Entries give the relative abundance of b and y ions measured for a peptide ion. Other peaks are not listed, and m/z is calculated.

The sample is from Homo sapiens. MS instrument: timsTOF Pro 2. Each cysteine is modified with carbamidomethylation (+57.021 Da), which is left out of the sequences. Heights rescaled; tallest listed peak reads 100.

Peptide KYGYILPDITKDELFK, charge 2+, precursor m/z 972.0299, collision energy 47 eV
512.2504 25 b4
536.3079 100 y4
625.3344 86 b5
651.3348 55 y5
738.4185 44 b6
950.4982 46 b8
1205.6412 44 y10
1318.7253 40 y11
1407.7518 25 b12
1649.8785 36 b14

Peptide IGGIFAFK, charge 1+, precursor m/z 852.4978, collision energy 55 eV
294.1812 30 y2
365.2183 39 y3
488.2867 52 b5
512.2867 54 y4
559.3239 49 b6
625.3708 36 y5
682.3923 29 y6
706.3923 100 b7
739.4138 60 y7

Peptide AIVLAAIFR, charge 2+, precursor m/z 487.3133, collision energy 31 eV
284.1969 25 b3
435.2714 44 y3
506.3085 49 y4
577.3456 100 y5
690.4297 86 y6
789.4981 47 y7

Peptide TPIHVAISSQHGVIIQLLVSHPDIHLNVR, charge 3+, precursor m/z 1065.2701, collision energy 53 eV
449.2507 84 b4
548.3191 100 b5
614.8253 54 b12++
619.3562 54 b6
638.3733 50 y5
700.3939 56 y12++
720.9016 69 b14++
732.4403 26 b7
751.4573 36 y6
777.4435 54 b15++
819.4723 40 b8
820.9652 59 y14++
841.4728 48 b16++
877.5072 38 y15++
898.0149 77 b17++
963.5370 54 y8
1004.0911 47 b19++
1034.5629 6 b10
1047.6072 63 b20++
1100.5959 23 y9
1187.6279 48 y10
1188.1689 80 y21++
1222.1764 59 b23++
1231.6849 56 y22++
1286.6964 28 y11
1288.2271 85 y23++
1323.7456 56 y24++
1373.2798 28 y25++
1399.7805 38 y12
1440.7958 13 b14
1640.9231 14 y14

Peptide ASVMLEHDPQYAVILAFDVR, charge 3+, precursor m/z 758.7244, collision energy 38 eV
274.1874 80 y2
389.1853 15 b4
389.2143 89 y3
536.2827 57 y4
554.7582 98 b10++
607.3198 65 y5
636.2899 94 b11++
671.8085 75 b12++
720.4039 68 y6
721.3427 100 b13++
768.3709 48 b7
833.4880 77 y7
834.4267 100 b15++
883.3978 76 b8
886.9520 29 y15++
932.5564 24 y8
1003.5935 67 y9
1058.5485 64 y18++
1108.5092 82 b10
1166.6569 90 y10
1271.5725 46 b11
1342.6096 53 b12
1441.6780 41 b13

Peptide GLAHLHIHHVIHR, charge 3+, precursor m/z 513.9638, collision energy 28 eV
312.1779 31 y2
331.1983 37 y5++
379.2088 24 b4
399.7277 7 y6++
425.2619 24 y3
440.2510 34 b8++
456.2697 37 y7++
492.2929 27 b5
508.7805 28 b9++
524.3303 56 y4
524.7992 27 y8++
558.3147 26 b10++
581.3412 100 y9++
629.3518 63 b6
649.8707 12 y10++
661.3893 62 y5
683.3862 39 b12++
685.3893 25 y11++
742.4359 53 b7
798.4482 36 y6
879.4948 36 b8
911.5322 38 y7
1016.5537 21 b9
1048.5912 8 y8
1161.6752 19 y9
1228.7062 18 b11